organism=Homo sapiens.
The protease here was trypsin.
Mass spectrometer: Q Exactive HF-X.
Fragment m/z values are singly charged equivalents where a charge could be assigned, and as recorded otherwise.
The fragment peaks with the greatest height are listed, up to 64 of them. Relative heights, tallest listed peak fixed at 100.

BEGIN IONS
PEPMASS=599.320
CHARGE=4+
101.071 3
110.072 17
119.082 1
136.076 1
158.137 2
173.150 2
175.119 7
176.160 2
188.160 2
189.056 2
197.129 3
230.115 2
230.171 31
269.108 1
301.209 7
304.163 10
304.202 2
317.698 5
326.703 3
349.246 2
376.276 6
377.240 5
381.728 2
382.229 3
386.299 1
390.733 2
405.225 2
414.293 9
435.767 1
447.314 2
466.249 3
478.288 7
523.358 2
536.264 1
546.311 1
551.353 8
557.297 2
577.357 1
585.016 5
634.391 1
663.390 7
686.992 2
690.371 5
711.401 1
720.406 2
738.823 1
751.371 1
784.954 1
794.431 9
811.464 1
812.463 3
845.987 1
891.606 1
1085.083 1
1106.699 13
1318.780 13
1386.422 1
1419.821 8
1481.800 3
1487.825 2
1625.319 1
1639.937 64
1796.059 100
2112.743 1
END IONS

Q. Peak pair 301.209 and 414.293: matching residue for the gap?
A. A difference of 113.084 is observed; it matches leucine or isoleucine (L/I), residue mass 113.084.

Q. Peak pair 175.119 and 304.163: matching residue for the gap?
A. The peaks are 129.044 apart, matching glutamate (E) with residue mass 129.043.

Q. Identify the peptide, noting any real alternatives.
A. (tmt)-ALHTQLEMQAK(tmt)EHDER (firm)

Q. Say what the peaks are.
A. 101.071 immonium Q; 110.072 immonium H; 175.119 y1; 230.171 intact tag; 301.209 b1; 304.163 y2; 317.698 b4-18^2+; 326.703 b4^2+; 381.728 b5-18^2+; 386.299 a2; 390.733 b5^2+; 414.293 b2; 523.358 a3; 551.353 b3; 557.297 y7^2+; 634.391 b4-18; 751.371 y10^2+

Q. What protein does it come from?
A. Golgin subfamily B member 1 (GOLGB1, Q14789), residues 1438 to 1453.

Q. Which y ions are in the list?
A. y1, y2, y7 and y10.

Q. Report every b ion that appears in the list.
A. b1, b2, b3, b4 and b5.